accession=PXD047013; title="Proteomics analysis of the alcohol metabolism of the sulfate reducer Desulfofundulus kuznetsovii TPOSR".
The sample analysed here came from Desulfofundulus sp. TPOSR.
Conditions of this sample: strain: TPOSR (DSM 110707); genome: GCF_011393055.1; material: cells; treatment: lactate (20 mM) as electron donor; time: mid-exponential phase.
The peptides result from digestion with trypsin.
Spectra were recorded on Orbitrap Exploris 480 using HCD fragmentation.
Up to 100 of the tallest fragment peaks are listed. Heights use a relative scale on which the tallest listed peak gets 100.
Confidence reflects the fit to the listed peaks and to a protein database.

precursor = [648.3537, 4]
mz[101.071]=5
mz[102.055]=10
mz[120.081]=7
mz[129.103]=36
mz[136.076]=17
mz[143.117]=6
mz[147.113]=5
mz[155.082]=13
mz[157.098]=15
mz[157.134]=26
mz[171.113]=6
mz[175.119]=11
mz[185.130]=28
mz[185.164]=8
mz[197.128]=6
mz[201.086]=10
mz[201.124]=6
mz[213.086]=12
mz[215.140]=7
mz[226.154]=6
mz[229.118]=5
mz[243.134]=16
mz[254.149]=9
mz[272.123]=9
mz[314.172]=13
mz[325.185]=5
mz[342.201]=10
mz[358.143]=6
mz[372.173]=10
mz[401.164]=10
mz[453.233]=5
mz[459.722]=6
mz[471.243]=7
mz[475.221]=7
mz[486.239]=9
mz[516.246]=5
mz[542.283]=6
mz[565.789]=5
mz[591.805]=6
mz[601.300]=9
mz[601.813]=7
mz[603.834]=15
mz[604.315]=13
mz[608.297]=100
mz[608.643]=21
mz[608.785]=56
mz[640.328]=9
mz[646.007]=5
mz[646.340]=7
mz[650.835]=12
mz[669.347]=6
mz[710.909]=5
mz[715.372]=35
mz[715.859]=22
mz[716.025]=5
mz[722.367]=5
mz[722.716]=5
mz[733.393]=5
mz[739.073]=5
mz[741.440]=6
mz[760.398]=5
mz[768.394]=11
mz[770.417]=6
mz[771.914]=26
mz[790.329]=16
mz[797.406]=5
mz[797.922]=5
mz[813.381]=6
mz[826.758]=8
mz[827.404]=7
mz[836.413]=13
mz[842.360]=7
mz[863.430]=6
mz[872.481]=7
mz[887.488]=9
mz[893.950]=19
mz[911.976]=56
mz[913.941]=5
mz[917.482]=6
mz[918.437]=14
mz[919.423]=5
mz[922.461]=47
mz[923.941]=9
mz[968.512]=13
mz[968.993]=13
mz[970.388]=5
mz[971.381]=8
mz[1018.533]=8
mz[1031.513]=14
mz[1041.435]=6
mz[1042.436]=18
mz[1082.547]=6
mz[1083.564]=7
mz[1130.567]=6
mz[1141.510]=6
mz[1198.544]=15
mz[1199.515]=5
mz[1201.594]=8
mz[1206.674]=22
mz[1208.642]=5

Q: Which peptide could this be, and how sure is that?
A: IAELEVLPMEKMPEVIQEHKAR (almost certain)

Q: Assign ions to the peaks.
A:
101.071  Imm-Q
102.055  Imm-E
157.134  a2
175.119  y1
185.130  b2
314.172  b3
342.201  int LEV
358.143  int PME
372.173  int ELE
471.243  int ELEV
486.239  int PMEK
603.834  y10^2+
646.007  y16^3+
646.340  y16^3+ M+1
669.347  y11^2+
733.393  y12^2+
797.406  b14-NH3^2+
797.922  y13^2+
863.430  y14^2+
911.976  b16^2+
968.512  y16^2+
1031.513  b18-H2O^2+
1082.547  y18^2+
1206.674  y10
1208.642  b21^2+

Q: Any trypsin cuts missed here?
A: Missed cleavages: 2; C-terminal to K11 and K20.

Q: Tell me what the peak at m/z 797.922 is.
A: The peak at m/z 797.922 is assigned to y13^2+, which represents the last 13 residues (EKMPEVIQEHKAR), charge 2+.